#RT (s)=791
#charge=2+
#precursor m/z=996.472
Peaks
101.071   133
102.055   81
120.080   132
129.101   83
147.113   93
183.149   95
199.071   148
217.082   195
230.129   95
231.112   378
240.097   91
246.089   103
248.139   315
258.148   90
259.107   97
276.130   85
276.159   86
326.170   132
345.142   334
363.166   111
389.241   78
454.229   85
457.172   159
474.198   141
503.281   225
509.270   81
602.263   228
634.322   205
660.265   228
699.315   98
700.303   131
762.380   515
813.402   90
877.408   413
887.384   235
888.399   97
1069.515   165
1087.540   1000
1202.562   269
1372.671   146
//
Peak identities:
y_1 +K	147.113
y_2 +E	276.159
y_3 +I	389.241
y_4 +N	503.281
y_5 +M	634.322
y_7 +GA	762.380
y_8 +D	877.408
y_10 +PI	1087.540
y_11 +D	1202.562
y_13 +GL	1372.671
b_2 +QF	276.130
b_3 +S	363.166
y_1-H2O	129.101
y_2-H2O	258.148
b_2-NH3	259.107
b_4-H2O	474.198
b_5-H2O	602.263
b_6-NH3	660.265
b_8-H2O	887.384
a_1	101.071
a_2	248.139
int. SE-H2O	199.071
int. SE	217.082
int. MN	246.089
int. LDP	326.170
int. SEQ	345.142
int. PIDGA	454.229
Imm-E	102.055
Imm-F	120.080
Possible identities: {"QFSEQGLDPIDGAMNIEK": "99%"}
Mods: none
Molecular formula: C85H134N22O31S
Explained intensity: 80%
Bond coverage: 12 of 17
Neutral mass: 1990.929 Da
Residues whose order the peaks leave open: Q1-F2, E4-Q5, G6-L7, P9-I10, G12-A13

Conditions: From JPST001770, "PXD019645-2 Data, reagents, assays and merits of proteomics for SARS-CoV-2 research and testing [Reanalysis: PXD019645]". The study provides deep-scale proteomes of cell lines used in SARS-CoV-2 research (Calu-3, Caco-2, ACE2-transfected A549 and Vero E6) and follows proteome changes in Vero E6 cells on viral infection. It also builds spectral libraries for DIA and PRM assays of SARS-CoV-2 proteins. The peptides result from digestion with trypsin. Recorded on Orbitrap Fusion Lumos.